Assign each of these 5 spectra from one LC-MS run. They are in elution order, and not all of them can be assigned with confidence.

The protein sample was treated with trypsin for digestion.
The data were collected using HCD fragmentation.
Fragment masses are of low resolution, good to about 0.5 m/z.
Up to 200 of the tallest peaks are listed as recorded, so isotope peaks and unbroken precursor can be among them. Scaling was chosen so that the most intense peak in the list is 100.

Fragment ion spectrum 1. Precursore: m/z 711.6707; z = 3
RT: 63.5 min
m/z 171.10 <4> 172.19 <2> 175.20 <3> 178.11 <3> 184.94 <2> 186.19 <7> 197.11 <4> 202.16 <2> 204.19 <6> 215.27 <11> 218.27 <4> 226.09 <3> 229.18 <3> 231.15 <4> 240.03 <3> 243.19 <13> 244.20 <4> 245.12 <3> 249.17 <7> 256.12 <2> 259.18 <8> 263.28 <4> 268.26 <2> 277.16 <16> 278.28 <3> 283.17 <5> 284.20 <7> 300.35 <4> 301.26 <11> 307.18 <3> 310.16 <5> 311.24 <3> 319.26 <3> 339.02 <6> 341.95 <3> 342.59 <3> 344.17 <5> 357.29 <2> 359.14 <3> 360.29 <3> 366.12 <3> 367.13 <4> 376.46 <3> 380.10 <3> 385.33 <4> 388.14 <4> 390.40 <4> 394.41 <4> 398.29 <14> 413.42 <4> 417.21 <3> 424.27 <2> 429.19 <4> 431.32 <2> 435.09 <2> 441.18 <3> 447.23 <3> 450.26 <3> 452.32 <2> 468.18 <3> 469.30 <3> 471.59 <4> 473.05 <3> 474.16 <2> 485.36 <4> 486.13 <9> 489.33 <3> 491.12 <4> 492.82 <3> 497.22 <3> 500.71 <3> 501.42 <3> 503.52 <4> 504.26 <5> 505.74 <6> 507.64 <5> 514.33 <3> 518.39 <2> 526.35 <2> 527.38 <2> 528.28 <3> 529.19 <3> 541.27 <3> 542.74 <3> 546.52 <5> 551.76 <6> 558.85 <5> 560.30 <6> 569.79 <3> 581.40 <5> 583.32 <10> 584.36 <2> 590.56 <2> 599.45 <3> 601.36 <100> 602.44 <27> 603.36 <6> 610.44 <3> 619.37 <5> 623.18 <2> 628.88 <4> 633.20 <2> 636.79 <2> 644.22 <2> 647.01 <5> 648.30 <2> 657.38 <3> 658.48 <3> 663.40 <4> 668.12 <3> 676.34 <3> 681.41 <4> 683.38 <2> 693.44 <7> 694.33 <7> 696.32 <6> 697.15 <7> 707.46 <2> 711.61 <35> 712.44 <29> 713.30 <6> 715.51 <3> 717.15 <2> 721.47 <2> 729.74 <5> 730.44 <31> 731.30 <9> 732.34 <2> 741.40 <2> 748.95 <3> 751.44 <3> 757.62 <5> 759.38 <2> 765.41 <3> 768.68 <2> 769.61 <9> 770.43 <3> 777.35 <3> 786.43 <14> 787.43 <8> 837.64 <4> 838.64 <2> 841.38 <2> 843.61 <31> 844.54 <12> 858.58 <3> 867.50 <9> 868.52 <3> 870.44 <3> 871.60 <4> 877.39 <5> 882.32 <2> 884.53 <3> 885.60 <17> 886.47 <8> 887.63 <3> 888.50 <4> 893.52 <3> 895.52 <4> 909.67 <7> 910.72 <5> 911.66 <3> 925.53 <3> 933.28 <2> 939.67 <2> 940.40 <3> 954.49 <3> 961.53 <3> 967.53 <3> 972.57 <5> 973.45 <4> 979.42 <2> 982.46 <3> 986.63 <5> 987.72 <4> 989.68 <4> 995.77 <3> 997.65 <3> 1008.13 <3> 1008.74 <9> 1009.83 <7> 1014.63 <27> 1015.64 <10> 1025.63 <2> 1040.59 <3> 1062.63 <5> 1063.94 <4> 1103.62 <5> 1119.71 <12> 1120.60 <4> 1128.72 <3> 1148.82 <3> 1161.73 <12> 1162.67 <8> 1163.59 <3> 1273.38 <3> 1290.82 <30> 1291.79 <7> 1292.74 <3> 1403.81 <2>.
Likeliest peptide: KLNEGDEVEFEIEPGQN(+0.98)GK (near certain, 98%)
Error: -0.3 ppm; Share of listed intensity explained: 36%; Bond coverage: 8 of 18; Source protein: Cold shock protein, CSD family (DR_0907, Q9RVW4); Taxon: Deinococcus radiodurans; Stretches of unproven order: K1-E4, G5-E7, P14-K19
Peak annotations: 243.19: b4++, 301.26: y3-H2O+ or y6++, 601.36: y6+, 602.44: y6+ iso1, 730.44: y7+, 731.30: y7+ iso1, 786.43: b7+, 787.43: b7+ iso1, 843.61: y8+, 844.54: y8+ iso1, 867.50: b8-H2O+, 885.60: b8+, 886.47: b8+ iso1, 972.57: y9+, 1014.63: b9+, 1015.64: b9+ iso1, 1119.71: y10+, 1120.60: y10+ iso1, 1161.73: b10+, 1162.67: b10+ iso1, 1290.82: b11+, 1291.79: b11+ iso1, 1403.81: b12+

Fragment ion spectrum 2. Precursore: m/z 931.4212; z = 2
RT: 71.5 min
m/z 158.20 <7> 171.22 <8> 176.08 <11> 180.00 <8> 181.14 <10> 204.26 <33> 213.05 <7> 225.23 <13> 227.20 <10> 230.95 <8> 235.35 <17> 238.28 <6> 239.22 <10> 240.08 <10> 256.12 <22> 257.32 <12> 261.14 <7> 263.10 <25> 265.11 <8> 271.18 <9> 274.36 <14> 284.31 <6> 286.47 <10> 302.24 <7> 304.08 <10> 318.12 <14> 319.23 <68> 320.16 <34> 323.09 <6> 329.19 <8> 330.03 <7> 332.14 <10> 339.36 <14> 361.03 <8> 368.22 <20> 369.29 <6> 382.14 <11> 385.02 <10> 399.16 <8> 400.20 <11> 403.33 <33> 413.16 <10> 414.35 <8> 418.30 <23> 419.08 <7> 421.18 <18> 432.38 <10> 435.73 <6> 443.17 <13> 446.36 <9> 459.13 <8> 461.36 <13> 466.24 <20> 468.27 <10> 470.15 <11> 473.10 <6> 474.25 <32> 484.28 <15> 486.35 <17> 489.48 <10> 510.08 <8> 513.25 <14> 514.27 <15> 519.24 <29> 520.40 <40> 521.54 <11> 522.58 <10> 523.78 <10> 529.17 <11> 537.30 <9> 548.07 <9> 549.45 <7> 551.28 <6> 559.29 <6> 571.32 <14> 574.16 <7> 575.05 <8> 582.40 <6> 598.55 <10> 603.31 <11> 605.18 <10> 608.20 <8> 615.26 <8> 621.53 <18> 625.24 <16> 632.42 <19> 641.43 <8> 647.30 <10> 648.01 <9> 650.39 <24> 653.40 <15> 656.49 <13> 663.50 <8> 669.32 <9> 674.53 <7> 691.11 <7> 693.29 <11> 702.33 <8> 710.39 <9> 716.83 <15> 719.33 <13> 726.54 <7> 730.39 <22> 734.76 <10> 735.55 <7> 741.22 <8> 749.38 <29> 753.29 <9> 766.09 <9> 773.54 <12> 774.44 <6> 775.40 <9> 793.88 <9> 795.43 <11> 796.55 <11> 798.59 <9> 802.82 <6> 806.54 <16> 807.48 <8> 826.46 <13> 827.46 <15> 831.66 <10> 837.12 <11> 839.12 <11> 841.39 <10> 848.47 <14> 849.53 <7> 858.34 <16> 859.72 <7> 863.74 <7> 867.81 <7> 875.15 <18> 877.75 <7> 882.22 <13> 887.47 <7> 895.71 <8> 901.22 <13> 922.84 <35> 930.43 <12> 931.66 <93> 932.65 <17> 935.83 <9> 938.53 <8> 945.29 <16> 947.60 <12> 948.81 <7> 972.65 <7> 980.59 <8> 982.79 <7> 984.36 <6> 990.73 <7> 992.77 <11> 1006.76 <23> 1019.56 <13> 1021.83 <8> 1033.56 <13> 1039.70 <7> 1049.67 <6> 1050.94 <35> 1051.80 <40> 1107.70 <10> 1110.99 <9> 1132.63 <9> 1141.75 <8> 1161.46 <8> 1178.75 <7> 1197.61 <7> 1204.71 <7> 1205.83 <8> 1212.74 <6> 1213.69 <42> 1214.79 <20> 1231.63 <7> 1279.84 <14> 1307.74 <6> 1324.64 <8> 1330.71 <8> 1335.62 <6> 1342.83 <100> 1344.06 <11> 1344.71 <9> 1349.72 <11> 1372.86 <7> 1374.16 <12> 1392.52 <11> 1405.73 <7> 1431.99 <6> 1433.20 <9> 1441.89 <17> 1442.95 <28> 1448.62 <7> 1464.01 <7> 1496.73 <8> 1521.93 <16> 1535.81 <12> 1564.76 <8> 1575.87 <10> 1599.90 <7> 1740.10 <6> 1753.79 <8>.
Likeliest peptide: FDGTVEYDESSLTVN(+0.98)GK (near certain, 98%)
Error: +0.7 ppm; Share of listed intensity explained: 23%; Bond coverage: 12 of 16; Source protein: Glyceraldehyde-3-phosphate dehydrogenase (DR_1343, Q9RUP1); Taxon: Deinococcus radiodurans; Stretches of unproven order: F1-D2, G3-T4, D8-E9, G16-K17
Peak annotations: 204.26: y2+, 263.10: b2+, 319.23: y3+, 400.20: y4-H2O+, 403.33: b4-H2O+, 418.30: y4+, 421.18: b4+, 519.24: y5+, 520.40: b5+, 521.54: b5+ iso1, 632.42: y6+, 719.33: y7+, 806.54: y8+, 807.48: y8+ iso1, 922.84: precursor-H2O++, 1050.94: y10+, 1213.69: y11+, 1214.79: y11+ iso1, 1342.83: y12+, 1441.89: y13+, 1599.90: y15+

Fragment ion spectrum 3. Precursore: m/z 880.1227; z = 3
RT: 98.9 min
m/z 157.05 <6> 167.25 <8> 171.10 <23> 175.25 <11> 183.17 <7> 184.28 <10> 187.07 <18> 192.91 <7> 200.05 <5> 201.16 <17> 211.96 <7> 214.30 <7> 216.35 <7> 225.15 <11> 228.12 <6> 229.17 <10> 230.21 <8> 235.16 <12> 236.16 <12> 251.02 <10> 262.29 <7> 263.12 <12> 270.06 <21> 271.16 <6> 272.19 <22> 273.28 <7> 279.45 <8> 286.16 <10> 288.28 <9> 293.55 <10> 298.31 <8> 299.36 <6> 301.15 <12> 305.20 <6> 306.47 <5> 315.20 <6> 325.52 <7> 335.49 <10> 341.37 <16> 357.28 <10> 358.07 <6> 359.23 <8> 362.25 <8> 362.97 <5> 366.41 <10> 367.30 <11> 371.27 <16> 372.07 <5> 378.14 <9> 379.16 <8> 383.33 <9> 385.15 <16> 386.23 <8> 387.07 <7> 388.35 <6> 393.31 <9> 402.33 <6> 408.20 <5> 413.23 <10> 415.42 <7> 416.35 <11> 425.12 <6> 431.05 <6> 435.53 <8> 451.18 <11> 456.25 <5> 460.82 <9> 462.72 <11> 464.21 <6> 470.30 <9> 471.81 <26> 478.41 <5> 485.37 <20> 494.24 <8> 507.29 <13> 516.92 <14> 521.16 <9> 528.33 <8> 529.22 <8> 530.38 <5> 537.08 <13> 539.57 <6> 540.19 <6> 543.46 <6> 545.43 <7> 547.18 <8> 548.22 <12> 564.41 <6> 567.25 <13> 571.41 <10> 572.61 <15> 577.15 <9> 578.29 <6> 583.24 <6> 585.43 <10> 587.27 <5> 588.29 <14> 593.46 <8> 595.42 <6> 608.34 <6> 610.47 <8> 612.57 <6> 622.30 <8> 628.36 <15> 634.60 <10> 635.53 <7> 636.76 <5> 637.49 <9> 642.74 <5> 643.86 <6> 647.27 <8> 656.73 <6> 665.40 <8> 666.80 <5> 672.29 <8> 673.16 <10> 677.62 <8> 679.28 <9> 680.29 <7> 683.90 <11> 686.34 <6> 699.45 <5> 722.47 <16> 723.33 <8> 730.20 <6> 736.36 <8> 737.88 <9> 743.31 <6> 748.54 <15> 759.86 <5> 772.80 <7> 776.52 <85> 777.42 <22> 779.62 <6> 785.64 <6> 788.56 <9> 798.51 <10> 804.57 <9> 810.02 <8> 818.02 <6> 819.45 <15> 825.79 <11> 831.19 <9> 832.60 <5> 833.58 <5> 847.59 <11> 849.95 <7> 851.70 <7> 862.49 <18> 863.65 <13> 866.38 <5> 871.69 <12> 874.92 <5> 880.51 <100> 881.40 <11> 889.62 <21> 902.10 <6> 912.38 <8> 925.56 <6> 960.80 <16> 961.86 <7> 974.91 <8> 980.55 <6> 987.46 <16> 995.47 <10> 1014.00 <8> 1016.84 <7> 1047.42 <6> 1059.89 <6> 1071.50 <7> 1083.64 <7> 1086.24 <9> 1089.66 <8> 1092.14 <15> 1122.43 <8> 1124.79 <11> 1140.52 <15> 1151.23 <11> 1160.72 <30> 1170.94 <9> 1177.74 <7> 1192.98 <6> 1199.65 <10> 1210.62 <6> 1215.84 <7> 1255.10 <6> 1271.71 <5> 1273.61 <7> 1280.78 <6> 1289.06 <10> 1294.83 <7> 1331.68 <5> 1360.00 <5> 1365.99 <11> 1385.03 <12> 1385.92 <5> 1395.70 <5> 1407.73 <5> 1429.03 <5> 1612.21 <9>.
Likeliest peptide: VAVADVGTN(+0.98)SSHLLIAEALPGDAGGFR (likely, 80%) or anything else (long shot, 20%)
Peak annotations: 175.25: y1+, 341.37: b4+, 545.43: y11++, 612.57: b7+, 637.49: y13++, 776.52: y8+, 777.42: y8+ iso1, 862.49: y17++, 889.62: y9+, 1089.66: y11+, 1092.14: y22++, 1160.72: y12+

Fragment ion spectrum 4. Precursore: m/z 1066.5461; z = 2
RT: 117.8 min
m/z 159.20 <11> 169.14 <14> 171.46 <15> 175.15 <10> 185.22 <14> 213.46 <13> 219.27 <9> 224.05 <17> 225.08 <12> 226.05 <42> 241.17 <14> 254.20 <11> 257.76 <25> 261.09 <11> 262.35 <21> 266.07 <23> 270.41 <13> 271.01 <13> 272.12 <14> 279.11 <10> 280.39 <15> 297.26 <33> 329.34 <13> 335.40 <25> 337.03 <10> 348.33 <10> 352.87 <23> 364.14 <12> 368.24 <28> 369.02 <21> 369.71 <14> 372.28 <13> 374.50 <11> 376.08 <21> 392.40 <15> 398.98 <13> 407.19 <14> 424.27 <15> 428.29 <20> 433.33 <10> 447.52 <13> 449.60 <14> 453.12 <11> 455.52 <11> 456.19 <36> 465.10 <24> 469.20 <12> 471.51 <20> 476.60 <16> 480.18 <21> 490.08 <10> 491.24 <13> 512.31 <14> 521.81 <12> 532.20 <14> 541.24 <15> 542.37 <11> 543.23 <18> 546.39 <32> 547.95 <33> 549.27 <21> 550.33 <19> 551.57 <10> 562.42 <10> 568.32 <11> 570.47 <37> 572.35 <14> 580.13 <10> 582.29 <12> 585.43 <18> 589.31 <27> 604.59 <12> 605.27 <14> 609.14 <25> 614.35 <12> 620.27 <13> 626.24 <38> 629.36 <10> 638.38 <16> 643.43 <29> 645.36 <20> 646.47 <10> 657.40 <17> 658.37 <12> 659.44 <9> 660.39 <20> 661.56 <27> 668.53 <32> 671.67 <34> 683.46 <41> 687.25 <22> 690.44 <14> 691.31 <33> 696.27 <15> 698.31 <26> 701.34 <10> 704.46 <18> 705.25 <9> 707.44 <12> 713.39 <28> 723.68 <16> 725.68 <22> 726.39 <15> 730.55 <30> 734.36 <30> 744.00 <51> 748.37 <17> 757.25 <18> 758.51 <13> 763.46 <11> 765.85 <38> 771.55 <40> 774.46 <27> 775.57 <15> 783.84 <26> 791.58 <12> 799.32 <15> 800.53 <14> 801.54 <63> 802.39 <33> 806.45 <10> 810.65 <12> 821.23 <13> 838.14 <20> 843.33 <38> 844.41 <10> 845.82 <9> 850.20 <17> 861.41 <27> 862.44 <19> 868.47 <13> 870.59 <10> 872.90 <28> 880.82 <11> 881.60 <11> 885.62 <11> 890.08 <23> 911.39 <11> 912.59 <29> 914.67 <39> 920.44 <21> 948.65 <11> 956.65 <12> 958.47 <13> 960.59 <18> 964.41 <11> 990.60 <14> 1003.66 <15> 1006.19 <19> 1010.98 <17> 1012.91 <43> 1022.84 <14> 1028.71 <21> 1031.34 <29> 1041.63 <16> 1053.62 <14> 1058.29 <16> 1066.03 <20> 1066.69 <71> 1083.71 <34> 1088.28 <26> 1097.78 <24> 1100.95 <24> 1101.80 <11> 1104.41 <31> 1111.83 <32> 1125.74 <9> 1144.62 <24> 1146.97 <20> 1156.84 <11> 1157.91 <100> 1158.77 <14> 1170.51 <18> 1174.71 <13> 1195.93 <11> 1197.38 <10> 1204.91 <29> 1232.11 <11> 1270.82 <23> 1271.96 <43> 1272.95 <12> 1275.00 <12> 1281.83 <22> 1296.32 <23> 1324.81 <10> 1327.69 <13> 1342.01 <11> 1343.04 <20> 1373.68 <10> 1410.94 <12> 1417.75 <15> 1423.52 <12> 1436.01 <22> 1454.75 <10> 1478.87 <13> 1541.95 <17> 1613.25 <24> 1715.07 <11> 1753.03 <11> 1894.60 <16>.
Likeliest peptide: VVAM(+15.99)DEEALGWLAALGVQSR as its M+1 isotope (near certain, 99%)
Share of listed intensity explained: 16%; Bond coverage: 13 of 19; Source protein: Iron ABC transporter, periplasmic substrate-binding protein (DR_B0125, Q9RZK2); Taxon: Deinococcus radiodurans; Stretches of unproven order: V1-A3, G10-W11, A14-L15, G16-Q18
Peak annotations: 159.20: Imm-W, 175.15: y1+, 262.35: y2+, 270.41: b3+, 532.20: b5+, 546.39: y5+, 643.43: b6-H2O+, 661.56: b6+, 671.67: y13++, 730.55: y7+, 801.54: y8+, 802.39: y8+ iso1, 843.33: b8-H2O+, 844.41: b8-H2O+ iso1, 861.41: b8+, 862.44: b8+ iso1, 914.67: y9+, 1157.91: y11+, 1158.77: y11+ iso1, 1270.82: y12+, 1342.01: y13+, 1454.75: b14-H2O+, 1715.07: y16+

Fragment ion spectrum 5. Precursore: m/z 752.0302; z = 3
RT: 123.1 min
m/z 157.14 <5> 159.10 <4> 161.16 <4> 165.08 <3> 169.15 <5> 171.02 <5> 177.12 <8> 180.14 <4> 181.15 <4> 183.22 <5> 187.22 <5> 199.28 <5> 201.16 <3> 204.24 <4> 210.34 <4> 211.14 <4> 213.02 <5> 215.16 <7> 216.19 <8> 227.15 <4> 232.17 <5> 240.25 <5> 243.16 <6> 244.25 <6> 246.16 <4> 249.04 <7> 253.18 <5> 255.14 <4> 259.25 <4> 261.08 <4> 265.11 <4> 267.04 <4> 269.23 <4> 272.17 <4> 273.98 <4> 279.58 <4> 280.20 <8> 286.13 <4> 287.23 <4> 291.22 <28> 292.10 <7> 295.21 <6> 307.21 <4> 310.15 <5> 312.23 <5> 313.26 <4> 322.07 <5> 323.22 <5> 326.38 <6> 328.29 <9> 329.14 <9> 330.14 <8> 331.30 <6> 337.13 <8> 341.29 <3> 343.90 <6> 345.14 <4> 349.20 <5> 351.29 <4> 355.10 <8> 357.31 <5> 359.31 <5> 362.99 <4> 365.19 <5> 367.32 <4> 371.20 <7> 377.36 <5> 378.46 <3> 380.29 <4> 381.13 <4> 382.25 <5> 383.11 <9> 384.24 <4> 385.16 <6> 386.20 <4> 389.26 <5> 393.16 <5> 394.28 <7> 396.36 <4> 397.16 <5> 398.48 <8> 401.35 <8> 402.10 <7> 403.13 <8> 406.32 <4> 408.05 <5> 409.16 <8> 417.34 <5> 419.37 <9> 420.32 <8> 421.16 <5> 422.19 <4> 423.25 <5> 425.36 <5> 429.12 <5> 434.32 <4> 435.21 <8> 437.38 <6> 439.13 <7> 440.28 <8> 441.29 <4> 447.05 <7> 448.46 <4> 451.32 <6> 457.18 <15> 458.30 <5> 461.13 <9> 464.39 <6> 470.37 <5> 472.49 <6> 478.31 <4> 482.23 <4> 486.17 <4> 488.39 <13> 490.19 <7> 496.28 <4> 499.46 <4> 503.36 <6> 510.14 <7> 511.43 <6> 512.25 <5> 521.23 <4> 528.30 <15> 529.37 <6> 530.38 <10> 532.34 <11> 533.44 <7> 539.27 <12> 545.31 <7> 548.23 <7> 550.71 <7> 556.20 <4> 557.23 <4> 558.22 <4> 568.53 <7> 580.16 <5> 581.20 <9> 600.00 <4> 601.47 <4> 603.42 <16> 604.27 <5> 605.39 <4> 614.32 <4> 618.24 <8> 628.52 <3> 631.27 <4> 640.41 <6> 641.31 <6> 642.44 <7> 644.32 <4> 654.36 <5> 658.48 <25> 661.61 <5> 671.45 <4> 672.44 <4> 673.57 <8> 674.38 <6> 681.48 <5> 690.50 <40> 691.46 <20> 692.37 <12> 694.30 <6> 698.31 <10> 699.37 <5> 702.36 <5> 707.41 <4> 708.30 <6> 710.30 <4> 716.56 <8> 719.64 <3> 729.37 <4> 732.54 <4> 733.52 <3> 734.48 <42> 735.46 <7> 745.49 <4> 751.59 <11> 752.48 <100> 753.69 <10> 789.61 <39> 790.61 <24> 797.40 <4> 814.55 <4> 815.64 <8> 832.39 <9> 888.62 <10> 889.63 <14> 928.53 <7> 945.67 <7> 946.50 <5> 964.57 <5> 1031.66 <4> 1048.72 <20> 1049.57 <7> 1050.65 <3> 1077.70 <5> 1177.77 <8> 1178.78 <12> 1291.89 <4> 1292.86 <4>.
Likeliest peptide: QSEEAISSMLEC(+57.02)VVSALQSGK as its M+1 isotope (near certain, 99%)
Share of listed intensity explained: 23%; Bond coverage: 15 of 20; Source protein: DNA-binding protein HU (hup, Q9RZ89); Taxon: Deinococcus radiodurans; Stretches of unproven order: Q1-S2, E3-A5, M9-L10, G20-K21
Peak annotations: 204.24: y2+, 216.19: b2+, 291.22: y3+, 419.37: y4+, 457.18: b4-NH3+, 458.30: b4-NH3+ iso1, 528.30: b5-NH3+, 529.37: b5-NH3+ iso1, 532.34: y5+, 545.31: b5+, 603.42: y6+, 604.27: y6+ iso1, 658.48: b6+, 690.50: y7+, 691.46: y7+ iso1, 745.49: b7+, 789.61: y8+, 790.61: y8+ iso1, 832.39: b8+, 888.62: y9+, 1048.72: y10+, 1049.57: y10+ iso1, 1177.77: y11+